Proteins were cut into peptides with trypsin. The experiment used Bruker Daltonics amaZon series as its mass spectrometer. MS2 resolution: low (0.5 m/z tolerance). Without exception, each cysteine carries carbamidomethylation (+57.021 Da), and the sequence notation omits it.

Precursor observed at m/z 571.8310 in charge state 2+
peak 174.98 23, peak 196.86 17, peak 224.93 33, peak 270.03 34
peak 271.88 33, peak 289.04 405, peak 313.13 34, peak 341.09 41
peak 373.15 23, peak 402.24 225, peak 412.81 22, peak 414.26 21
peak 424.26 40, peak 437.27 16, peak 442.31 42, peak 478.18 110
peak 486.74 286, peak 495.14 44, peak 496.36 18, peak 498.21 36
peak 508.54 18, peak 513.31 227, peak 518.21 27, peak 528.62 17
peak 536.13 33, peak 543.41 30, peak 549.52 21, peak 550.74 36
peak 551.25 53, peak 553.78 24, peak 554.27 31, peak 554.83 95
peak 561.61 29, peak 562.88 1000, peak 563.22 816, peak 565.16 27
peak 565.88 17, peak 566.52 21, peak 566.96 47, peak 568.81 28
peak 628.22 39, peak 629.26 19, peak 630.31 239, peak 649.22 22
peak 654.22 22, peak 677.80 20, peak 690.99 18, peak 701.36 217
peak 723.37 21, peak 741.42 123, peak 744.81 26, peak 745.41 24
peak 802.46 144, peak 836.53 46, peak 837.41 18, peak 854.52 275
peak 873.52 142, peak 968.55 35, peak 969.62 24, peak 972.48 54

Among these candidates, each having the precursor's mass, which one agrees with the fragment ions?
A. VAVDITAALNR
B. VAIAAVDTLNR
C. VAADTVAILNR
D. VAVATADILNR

D
Looking at matched b and y ions, we get 12 for A, 8 for B, 9 for C and 18 for D.

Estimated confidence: 99%
Annotation: y1 174.98, y2 289.04, y3 402.24, y5 630.31, y6 701.36, y7 802.46, y8 873.52, y9 972.48, y9(2+) 486.74, b3 270.03, b4 341.09, b5 442.31, b6 513.31, b7 628.22, b8 741.42, b9 854.52, b10 968.55, y4-17 498.21, b5-18 424.26, b8-18 723.37, b9-18 836.53, a4 313.13, a5 414.26, prec-18(2+) 562.88, b7 isotope 629.26, b9-18 isotope 837.41, b10 isotope 969.62